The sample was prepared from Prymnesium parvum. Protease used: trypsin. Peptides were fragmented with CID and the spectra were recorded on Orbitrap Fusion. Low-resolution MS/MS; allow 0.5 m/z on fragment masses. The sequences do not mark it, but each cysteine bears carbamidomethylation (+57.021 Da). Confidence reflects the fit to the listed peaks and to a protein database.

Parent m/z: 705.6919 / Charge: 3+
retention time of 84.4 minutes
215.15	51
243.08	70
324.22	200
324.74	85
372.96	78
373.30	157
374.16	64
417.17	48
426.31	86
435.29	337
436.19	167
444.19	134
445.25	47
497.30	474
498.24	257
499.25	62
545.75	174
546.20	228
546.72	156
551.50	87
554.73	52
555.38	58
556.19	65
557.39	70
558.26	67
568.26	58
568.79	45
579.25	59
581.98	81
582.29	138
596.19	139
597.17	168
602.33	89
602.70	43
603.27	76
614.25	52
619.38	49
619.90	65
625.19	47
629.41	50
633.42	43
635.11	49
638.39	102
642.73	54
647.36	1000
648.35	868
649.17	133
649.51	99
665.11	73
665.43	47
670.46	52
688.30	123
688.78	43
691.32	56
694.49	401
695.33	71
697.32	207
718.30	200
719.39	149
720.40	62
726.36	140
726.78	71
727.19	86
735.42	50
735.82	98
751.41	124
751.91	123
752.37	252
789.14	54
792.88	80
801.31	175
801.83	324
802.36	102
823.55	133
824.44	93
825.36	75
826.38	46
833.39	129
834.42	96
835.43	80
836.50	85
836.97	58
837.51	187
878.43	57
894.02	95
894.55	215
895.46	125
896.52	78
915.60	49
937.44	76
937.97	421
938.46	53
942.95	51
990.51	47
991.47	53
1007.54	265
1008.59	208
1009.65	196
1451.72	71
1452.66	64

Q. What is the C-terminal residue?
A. Arginine, symbol R.

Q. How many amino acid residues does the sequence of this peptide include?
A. Number of residues: 19.

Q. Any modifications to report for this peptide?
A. No modifications to list.

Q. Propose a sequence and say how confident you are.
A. ELSNAVNLAIKEDAPDPYR (prob. 0.99)

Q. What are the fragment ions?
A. 215.15 a2, 243.08 b2, 324.22 y5^2, 426.31 b4-H2O, 435.29 y3, 444.19 b4, 445.25 b4+i, 497.30 b5-H2O, 546.20 y9^2, 596.19 y16^3 or b6-H2O, 602.33 y10^2, 614.25 b6, 647.36 y5, 694.49 y12^2, 718.30 y6, 751.41 y13^2, 801.31 y14^2, 823.55 b8-H2O, 833.39 y7, 836.50 y15^2, 894.55 b9-H2O, 895.46 b9-H2O+i, 1007.54 b10-H2O, 1008.59 b10-H2O+i

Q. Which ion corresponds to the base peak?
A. The peak at m/z 647.36 comes from y5, that is, the last 5 residues (PDPYR), charge 1+.

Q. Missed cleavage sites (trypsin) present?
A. 1, on the C-terminal side of K11.

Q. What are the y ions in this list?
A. y3, y5, y6, y7, y9, y10, y12, y13, y14 and y15.